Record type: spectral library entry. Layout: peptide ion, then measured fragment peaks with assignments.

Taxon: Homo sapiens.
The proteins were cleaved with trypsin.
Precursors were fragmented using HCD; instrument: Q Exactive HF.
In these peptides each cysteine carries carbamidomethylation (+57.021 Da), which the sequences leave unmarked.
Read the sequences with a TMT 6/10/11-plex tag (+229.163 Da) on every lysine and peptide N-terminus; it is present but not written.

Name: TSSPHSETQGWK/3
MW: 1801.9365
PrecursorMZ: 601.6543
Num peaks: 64
110.072 51 immonium H
119.082 3
159.092 5 immonium W
173.150 6
175.119 8
176.160 4
179.093 3
186.153 5
188.160 3
189.087 4 internal-SE-CO
207.124 7 internal-PH-CO
217.082 5 internal-SE
225.098 3 internal-HS
230.170 52 cleaved tag
230.177 8
235.119 12 internal-PH
244.139 3
248.181 10
248.187 4
287.673 4
292.666 3
301.244 3
303.223 3 a1
329.238 3
331.218 4 b1
356.203 25
363.199 12
365.216 3
370.201 23 b5^2
376.276 36 y1
390.715 5
399.719 6
400.240 3 b2-H2O
404.711 21 b6-H2O^2
413.716 14 b6^2
418.250 13 b2
455.235 8
458.281 8
469.233 11 b7-H2O^2
475.272 4
477.287 15 a3
478.240 4 b7^2
487.272 34 b3-H2O
505.282 100 b3
510.751 3
519.756 6 b8-H2O^2
540.335 9
562.356 12 y2
572.324 7
584.324 7 b4-H2O
619.377 39 y3
626.371 6
711.399 8 a5
730.408 10 y4-NH3
739.394 9 b5
745.383 7
747.436 9 y4
840.465 6
848.483 12 y5
977.525 3 y6
1045.531 4
1047.540 4 y7-NH3
1048.540 5 y7-NH3 isotope
1064.556 6 y7
ID confidence: 0.99

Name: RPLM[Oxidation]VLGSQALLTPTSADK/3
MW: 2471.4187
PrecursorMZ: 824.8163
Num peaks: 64
110.072 13
171.113 19 internal-LG
181.097 7 internal-TP-H2O
199.108 13 internal-TP
230.170 58 cleaved tag
230.177 7
248.181 11
248.187 5
268.129 5
344.250 8
376.276 100 y1
386.272 12 b1
424.240 9 y6^2
446.302 5
474.814 4
478.302 6 b6^2
491.303 30 y2
504.332 5
506.813 5 b7^2
509.324 4
518.329 7
526.843 14
550.329 7 b8^2
558.842 11
562.340 27 y3
568.362 24
573.353 14
582.359 65
600.361 25
603.880 12
605.353 14 b9-H2O^2
614.358 75 b9^2
617.878 62
631.363 5 y4-H2O
635.879 13
649.372 54 y4
649.877 73 b10^2
660.422 7
674.420 24
692.421 8
706.419 18 b11^2
730.961 5
732.409 5 y5-H2O
750.420 33 y5
760.404 5
829.461 8 y6-H2O
847.473 95 y6
904.494 9
948.521 21 y7
1007.657 4
1035.652 6 b8-CH4SO
1061.605 9 y8
1099.651 7 b8
1135.715 5
1163.712 6 b9-CH4SO
1206.753 14
1234.748 13 b10-CH4SO
1270.751 6 a10
1298.746 9 b10
1319.837 13
1347.833 8 b11-CH4SO
1411.831 4 b11
1432.922 7
1533.968 5
ID confidence: 0.99

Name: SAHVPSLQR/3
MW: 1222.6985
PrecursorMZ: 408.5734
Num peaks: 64
110.072 100 immonium H
112.087 2 immonium R-NH3
116.071 3
120.081 3
136.076 10
150.118 5
157.097 6 internal-PS-CO
158.093 4 y1-NH3
167.082 5 internal-PS-H2O
173.129 5
173.150 2
175.119 22 y1
176.160 5
185.092 9 internal-PS
188.160 3
208.268 4
208.274 5
209.103 2 internal-AH
221.026 2
223.155 4
226.118 2
230.170 39 cleaved tag
230.176 4
242.150 4 internal-LQ
247.197 3
248.181 5
249.155 19
263.153 11 b3^2
268.140 5
269.124 4
273.212 4
280.166 4 internal-PSL-H2O
286.151 9 y2-NH3
289.207 4 a1
298.176 4 internal-PSL
300.677 3 y5^2
303.177 3 y2
308.808 6
315.259 4
317.202 24 b1
318.792 4
336.802 3
343.254 4
357.775 3
360.244 25 a2
360.280 4
370.229 5 b2-H2O
370.265 3
376.276 6
387.236 3
388.239 86 b2
414.200 2
416.262 6 y3
426.234 3 internal-PSLQ
430.269 3
458.263 4
463.309 3
497.303 29 a3
503.294 26 y4
525.298 36 b3
550.340 5
582.336 5 y5-H2O
583.320 5 y5-NH3
600.346 38 y5
ID confidence: 0.99

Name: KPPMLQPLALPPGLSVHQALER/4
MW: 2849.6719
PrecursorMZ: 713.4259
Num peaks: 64
110.072 24 immonium H
120.081 16
136.076 6
155.082 6 internal-PG
158.092 3 y1-NH3
173.150 3
175.119 15 y1
183.149 15 internal-PL-CO
188.160 3
195.113 3 internal-PP
208.247 3
211.144 13 internal-PL
230.170 47 cleaved tag
230.177 7
248.181 22
248.187 3
252.134 6 internal-PPG
266.125 5 internal-HQ
268.166 3 internal-PGL
282.181 15 internal-PLA
294.218 4 b1^2
301.244 9
329.238 6
337.187 3
337.223 6
343.254 3
365.218 4 internal-LPPG
376.276 10
377.204 5 y6^2
434.240 4
439.238 3 internal-PPML
442.793 9
456.791 28 b4^2
488.283 8 y4
499.335 8
513.333 28 b5^2
521.846 9
559.434 5 a1
563.365 18
567.296 8 internal-PPMLQ
576.861 7
577.362 100 b6^2
587.428 28 b1
603.834 11 y11^2
616.341 10 y5
625.888 8 b7^2
652.360 12 y12^2
657.413 5
658.417 6
668.433 6
669.494 3
682.431 21 b8^2
717.949 15 b9^2
753.400 18 y6
852.469 6 y7
912.573 4 b4
939.501 12 y8
1025.659 7 b5
1098.507 22
1109.607 10 y10
1153.718 12 b6
1206.660 23 y11
1272.621 5
1303.713 12 y12
ID confidence: 0.99

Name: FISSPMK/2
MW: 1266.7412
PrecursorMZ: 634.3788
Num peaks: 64
110.072 22
120.081 11 immonium F
136.076 4
155.126 2
167.104 2
173.150 7
175.119 3
175.156 2
176.160 3
176.166 2
185.127 4
186.153 8
188.160 5
188.166 2
208.709 2
208.715 2
218.150 2
222.157 3
229.167 4
230.170 100 cleaved tag
230.177 14
248.181 9
248.187 13
266.150 2
315.258 3
343.255 2
349.243 19 a1
376.255 1
376.276 25 y1
377.239 42 b1
384.297 2
414.294 2
446.244 1
447.242 2
449.254 2
450.250 5
462.328 7 a2
471.314 4
490.323 17 b2
507.316 5 y2
517.302 1
549.360 3 a3
559.345 4 b3-H2O
577.355 16 b3
602.378 1
604.369 38 y3
606.382 4
636.392 9 a4
646.376 7 b4-H2O
664.387 14 b4
691.401 14 y4
719.436 2
778.433 17 y5
891.517 10 y6
892.481 2 b6
910.495 2
1038.587 4
1044.609 2
1095.615 2
1108.568 2
1109.627 5
1110.623 7
1112.633 7
1113.630 14
ID confidence: 0.85

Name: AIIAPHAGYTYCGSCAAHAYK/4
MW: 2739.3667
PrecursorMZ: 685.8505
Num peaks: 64
110.072 57 immonium H
133.043 10 immonium C(cam)
136.076 18 immonium Y
166.061 3
175.119 7
181.108 7 internal-HA-CO
193.097 3
207.124 13 internal-PH-CO
209.103 13 internal-HA
209.117 5
230.170 31 cleaved tag
230.177 6
235.119 11 internal-PH
237.123 4 internal-YT-CO
247.108 3 internal-YT-H2O
265.118 3 internal-YT
273.212 4 a1
287.192 7
299.710 4
301.207 13 b1
304.129 4 internal-GYT-H2O
322.139 3 internal-GYT
374.221 7 y4^2
376.275 25 y1
386.296 6 a2
390.237 6
402.768 10
414.291 33 b2
416.766 22 b6^2
418.232 10
452.284 10 b7^2
480.795 15 b8^2
499.381 4 a3
527.375 45 b3
537.305 3
539.339 36 y2
548.330 6
562.327 7 b9^2
565.301 15
570.417 4 a4
597.300 3 y9^2
597.410 5
598.413 100 b4
603.845 17 b10-H2O^2
610.376 45 y3
612.851 7 b10^2
636.374 5
664.369 16
677.315 5 y10^2
690.233 6
695.465 8 b5
707.260 11
747.435 23 y4
818.472 10 y5
832.523 5 b6
837.418 4 b14-H2O^2
889.509 4 y6
953.397 4
953.530 3
1193.595 4 y9
1212.496 8
1213.496 12
1215.506 8
1353.622 3 y10
ID confidence: 0.99